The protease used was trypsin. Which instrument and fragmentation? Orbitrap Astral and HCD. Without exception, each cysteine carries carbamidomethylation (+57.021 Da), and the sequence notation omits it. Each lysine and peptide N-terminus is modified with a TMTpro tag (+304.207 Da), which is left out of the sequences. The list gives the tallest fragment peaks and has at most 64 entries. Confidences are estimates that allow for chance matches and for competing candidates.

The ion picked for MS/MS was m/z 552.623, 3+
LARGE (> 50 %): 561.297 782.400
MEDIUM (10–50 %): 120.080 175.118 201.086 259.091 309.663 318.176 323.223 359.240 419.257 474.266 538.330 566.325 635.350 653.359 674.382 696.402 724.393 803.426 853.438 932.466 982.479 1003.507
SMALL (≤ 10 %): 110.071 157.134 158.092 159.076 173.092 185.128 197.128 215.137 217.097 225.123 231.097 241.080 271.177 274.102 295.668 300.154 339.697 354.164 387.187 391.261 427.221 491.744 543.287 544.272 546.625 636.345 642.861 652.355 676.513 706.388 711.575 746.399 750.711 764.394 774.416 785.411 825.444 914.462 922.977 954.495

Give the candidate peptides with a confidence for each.
NFSAEEISDAIR
Assignment confidence: near certain, 99%

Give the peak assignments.
Imm-F at 120.080; int AI-CO at 157.134; y1-NH3 at 158.092; int SA at 159.076; int AE-CO at 173.092; y1 at 175.118; int AI at 185.128; int AE at 201.086; int EE-CO at 231.097; int EE-H2O at 241.080; int EE at 259.091; y2-NH3 at 271.177; int SDA at 274.102; int DAI at 300.154; y3 at 359.240; int ISDA at 387.187; a1 at 391.261; b1 at 419.257; y4 at 474.266; a2 at 538.330; y5-H2O at 543.287; y5-NH3 at 544.272; y5 at 561.297; b2 at 566.325; b3-H2O at 635.350; b3 at 653.359; y6 at 674.382; a4 at 696.402; b4-H2O at 706.388; b4 at 724.393; y7-H2O at 785.411; y7 at 803.426; a5 at 825.444; b5 at 853.438; y8-H2O at 914.462; y8 at 932.466; b6 at 982.479; y9 at 1003.507